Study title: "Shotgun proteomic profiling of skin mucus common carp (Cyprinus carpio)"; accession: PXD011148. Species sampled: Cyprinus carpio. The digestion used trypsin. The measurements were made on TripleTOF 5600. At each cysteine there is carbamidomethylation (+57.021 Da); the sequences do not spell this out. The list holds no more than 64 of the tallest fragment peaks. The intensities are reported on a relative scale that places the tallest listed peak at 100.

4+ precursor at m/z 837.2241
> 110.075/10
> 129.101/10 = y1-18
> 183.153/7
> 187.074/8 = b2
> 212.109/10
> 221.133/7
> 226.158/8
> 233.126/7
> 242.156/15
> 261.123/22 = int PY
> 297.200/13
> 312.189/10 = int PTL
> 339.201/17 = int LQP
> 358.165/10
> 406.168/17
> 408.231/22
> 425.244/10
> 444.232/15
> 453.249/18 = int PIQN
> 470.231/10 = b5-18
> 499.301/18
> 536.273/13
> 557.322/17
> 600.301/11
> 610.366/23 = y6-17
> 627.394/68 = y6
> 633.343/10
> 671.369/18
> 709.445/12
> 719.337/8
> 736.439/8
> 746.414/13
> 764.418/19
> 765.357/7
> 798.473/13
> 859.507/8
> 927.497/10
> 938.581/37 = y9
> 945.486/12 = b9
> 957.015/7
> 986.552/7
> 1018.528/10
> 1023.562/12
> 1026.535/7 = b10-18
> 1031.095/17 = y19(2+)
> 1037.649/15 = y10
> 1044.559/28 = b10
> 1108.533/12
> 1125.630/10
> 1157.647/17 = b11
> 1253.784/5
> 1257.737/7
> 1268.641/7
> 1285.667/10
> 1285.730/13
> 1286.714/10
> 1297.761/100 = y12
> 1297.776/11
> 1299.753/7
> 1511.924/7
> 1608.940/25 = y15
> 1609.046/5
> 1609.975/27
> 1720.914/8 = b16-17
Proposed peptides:
1. GELSTIKSEVLQPIQNPTLPYVTPIPGGLRK (probable, 90%)
Calculated monoisotopic mass: 3344.8708 Da; Error: -1.0 ppm; Explained intensity: 47%; Cleavages seen: 10 of 30; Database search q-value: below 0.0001; Protein match: Uncharacterized protein lgals4 isoform X3 (lgals4, A0A9R0BDJ3); Protein positions: 2262-2292; Species: Cyprinus carpio; Precursor neutral mass: 3344.867 Da; Stretches of unproven order: G1-E2, L3-E9, P13-N16, P17-L19, P20-Y21, T23-I25, P26-K31